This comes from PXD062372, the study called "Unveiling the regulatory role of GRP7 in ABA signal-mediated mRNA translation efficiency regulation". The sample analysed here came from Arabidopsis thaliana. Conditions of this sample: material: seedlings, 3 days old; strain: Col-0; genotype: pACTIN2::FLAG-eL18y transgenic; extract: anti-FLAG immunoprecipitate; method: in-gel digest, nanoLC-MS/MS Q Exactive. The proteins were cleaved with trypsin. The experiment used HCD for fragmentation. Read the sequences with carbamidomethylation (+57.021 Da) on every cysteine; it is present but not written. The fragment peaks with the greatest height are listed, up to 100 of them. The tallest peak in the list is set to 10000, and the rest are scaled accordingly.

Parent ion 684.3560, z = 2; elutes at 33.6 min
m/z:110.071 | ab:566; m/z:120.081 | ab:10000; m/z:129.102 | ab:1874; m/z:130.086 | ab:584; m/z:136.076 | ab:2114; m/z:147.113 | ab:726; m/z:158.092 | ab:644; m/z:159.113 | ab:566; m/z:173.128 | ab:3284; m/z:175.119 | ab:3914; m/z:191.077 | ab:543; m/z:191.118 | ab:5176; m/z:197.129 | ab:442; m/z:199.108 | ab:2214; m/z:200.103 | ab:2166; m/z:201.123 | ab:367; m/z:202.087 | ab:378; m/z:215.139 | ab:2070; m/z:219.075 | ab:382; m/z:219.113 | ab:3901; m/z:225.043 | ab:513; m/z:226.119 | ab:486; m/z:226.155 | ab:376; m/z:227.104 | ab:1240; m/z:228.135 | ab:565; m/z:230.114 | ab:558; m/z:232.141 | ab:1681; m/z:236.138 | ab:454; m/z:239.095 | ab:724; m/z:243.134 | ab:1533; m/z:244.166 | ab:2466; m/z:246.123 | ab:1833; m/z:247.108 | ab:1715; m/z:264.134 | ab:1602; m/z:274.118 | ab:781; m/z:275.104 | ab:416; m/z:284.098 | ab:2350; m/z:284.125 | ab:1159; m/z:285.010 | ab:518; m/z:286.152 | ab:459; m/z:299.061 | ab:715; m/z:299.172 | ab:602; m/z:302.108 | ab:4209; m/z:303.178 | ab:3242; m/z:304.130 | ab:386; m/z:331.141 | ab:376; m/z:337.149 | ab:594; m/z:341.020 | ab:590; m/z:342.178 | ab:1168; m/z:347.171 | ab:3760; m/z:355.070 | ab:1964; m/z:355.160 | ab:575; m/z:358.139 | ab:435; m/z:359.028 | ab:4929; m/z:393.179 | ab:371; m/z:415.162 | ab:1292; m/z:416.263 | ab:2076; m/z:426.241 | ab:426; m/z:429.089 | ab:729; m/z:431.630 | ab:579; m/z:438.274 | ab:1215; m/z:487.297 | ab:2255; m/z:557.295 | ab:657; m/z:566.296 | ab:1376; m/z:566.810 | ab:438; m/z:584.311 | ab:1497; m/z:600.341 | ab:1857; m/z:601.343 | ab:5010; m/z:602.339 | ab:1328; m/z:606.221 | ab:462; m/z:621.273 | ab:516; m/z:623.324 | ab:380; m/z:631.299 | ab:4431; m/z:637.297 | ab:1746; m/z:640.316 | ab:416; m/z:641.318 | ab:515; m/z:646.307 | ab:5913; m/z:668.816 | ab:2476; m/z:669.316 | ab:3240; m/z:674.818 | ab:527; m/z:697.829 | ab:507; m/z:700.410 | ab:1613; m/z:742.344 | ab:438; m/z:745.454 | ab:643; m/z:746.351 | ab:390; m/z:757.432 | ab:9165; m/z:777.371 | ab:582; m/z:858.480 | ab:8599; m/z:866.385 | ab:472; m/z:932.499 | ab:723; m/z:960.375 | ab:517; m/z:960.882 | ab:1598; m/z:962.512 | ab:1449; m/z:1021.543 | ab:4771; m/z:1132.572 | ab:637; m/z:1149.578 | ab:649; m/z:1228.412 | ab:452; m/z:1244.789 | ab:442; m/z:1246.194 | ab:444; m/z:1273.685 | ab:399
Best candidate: FAQYTGVNAIAGR
Confidence: very high
Modified residues: none
Molecular formula: C61H94N18O18
Calculated monoisotopic mass: 1366.6993 Da
Precursor error: -1.4 ppm
Bonds covered: 11 of 12
Order not fixed by the main ion series: F1-A2
Assigned peaks:
- 175.119: y1
- 232.141: y2
- 303.178: y3
- 416.263: y4
- 487.297: y5
- 601.343: y6
- 700.410: y7
- 757.432: y8
- 858.480: y9
- 1021.543: y10
- 219.113: b2
- 347.171: b3
- 158.092: y1-NH3
- 286.152: y3-NH3
- 584.311: y6-NH3
- 1132.572: y11-NH3
- 566.296: y11-H2O 2+
- 191.118: a2
- 200.103: AQ internal
- 299.172: NAI internal
- 342.178: GVNA internal
- 393.179: QYT internal
- 120.081: immonium F
- 136.076: immonium Y